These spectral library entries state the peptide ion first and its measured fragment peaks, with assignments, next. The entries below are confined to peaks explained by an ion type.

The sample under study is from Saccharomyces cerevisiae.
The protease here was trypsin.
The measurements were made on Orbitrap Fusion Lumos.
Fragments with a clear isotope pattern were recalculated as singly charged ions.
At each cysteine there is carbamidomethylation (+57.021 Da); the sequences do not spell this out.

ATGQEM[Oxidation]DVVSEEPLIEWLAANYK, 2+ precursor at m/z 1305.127
```
310.175 (0.14) (y2)
424.220 (0.14) (y3)
453.269 (0.13) (internal-EPLI)
495.255 (0.14) (y4)
566.292 (0.34) (y5)
679.376 (0.21) (y6)
784.350 (0.14) (b8-CH4SO)
848.348 (0.19) (b8)
865.459 (0.31) (y7)
929.401 (0.20) (b9-H2O)
994.500 (0.24) (y8)
1317.724 (1.00) (y11)
1446.768 (0.24) (y12)
1575.802 (0.12) (y13)
1662.835 (0.58) (y14)
1761.910 (0.57) (y15)
```
Estimated probability: 0.99

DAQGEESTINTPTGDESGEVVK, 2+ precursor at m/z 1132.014
```
187.071 (0.09) (b2)
246.181 (0.06) (y2)
298.104 (0.06) (b3-NH3)
315.130 (0.09) (b3)
316.114 (0.06) (internal-GEE)
345.252 (0.03) (y3)
372.153 (0.10) (b4)
403.144 (0.03) (internal-GEES)
444.173 (0.05) (internal-QGEE)
501.195 (0.10) (b5)
531.316 (0.08) (y5)
612.229 (0.03) (b6-H2O)
613.216 (0.03) (b6-NH3)
618.348 (0.08) (y6)
630.238 (0.11) (b6)
717.270 (0.03) (b7)
729.383 (0.02) (y7-H2O)
747.388 (0.13) (y7)
800.307 (0.07) (b8-H2O)
862.416 (0.04) (y8)
913.392 (0.07) (b9-H2O)
919.440 (0.10) (y9)
1020.486 (0.07) (y10)
1099.530 (0.04) (y11-H2O)
1117.539 (1.00) (y11)
1200.570 (0.04) (y12-H2O)
1218.587 (0.35) (y12)
1314.623 (0.09) (y13-H2O)
1315.606 (0.12) (y13-NH3)
1332.630 (0.57) (y13)
1428.680 (0.05) (y14-NH3)
1445.712 (0.22) (y14)
1528.746 (0.04) (y15-H2O)
1546.764 (0.12) (y15)
1633.794 (0.15) (y16)
1762.832 (0.07) (y17)
1891.883 (0.03) (y18)
```
Estimated probability: 0.99